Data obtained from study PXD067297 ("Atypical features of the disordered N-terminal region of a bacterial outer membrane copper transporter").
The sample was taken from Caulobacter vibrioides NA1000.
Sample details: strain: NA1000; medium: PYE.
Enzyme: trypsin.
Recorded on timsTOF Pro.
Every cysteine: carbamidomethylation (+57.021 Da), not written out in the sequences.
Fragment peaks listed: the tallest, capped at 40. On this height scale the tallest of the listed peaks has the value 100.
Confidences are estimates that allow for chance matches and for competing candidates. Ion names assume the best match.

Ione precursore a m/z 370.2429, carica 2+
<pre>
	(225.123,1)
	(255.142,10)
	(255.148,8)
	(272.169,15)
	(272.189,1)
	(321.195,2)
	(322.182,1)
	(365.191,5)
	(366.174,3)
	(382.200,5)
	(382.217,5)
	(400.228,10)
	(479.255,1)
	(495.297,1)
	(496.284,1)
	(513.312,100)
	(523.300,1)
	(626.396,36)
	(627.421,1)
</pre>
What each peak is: 272.169: y2 +PR; 513.312: y5 +GLA; 626.396: y6 +L; 255.142: y2-NH3; 496.284: y5-NH3
Top candidate: LLGLAPR (prob. 0.90)
Modified residues: none; Elemental formula: C34H62N10O8; Calculated monoisotopic mass: 738.4752 Da; Intensity explained: 78%; Bond coverage: 3 of 6; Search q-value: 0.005; From protein: Translocation/assembly module TamB (CA606_04255, A0A290MPA5); Protein positions: 550-556; Order taken from the database: G3-A5, P6-R7